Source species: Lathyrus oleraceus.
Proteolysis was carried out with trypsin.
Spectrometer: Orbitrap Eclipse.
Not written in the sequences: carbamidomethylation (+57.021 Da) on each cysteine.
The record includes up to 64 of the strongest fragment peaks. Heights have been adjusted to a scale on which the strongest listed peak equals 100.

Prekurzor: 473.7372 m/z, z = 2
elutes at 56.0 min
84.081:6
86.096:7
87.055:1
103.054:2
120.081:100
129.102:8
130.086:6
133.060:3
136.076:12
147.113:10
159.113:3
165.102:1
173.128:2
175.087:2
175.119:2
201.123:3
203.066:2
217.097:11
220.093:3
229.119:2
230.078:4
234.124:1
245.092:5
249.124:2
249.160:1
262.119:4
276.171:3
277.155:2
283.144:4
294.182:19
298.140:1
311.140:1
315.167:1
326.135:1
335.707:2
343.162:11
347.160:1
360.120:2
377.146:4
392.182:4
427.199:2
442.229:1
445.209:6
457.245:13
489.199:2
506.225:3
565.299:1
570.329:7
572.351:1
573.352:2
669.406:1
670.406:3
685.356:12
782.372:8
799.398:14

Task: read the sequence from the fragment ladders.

The precursor ion at m/z 473.7372 carries charge 2+, so its neutral mass is 945.460 Da.

The y-ion series, read from the C-terminus, with a start of 19.018 (water plus a proton):
y1 147.113: +128.095 = K
y2 294.182: +147.069 = F
y3 457.245: +163.063 = Y
y4 570.329: +113.084 = L/I
y5 685.356: +115.027 = D
y6 799.398: +114.042 = N
What is left from the last y ion to MH+: 147.07 = F

b ladder, starting at 1.007 for a proton, read from the N-terminus:
b2 262.119: +261.112 = a gap that could be F + N
b3 377.146: +115.027 = D

Calculated mass 945.460 Da; matched peptide FNDLYFK. Caveat: nothing in these steps tells L from I.

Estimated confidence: almost certain
Peak annotations: 147.113 (y(1) +K) | 294.182 (y(2) +F) | 457.245 (y(3) +Y) | 570.329 (y(4) +L) | 685.356 (y(5) +D) | 799.398 (y(6) +N) | 262.119 (b(2) +FN) | 377.146 (b(3) +D) | 129.102 (y(1)-H2O) | 130.086 (y(1)-NH3) | 276.171 (y(2)-H2O) | 277.155 (y(2)-NH3) | 782.372 (y(6)-NH3) | 245.092 (b(2)-NH3) | 360.120 (b(3)-NH3) | 234.124 (a(2)) | 201.123 (internal-DL-CO) | 229.119 (internal-DL) | 230.078 (internal-ND) | 283.144 (internal-YF-CO) | 311.140 (internal-YF) | 343.162 (internal-NDL) | 392.182 (internal-DLY) | 506.225 (internal-NDLY) | 84.081 (imm(K-NH3)) | 86.096 (imm(L/I)) | 87.055 (imm(N)) | 120.081 (imm(F)) | 136.076 (imm(Y))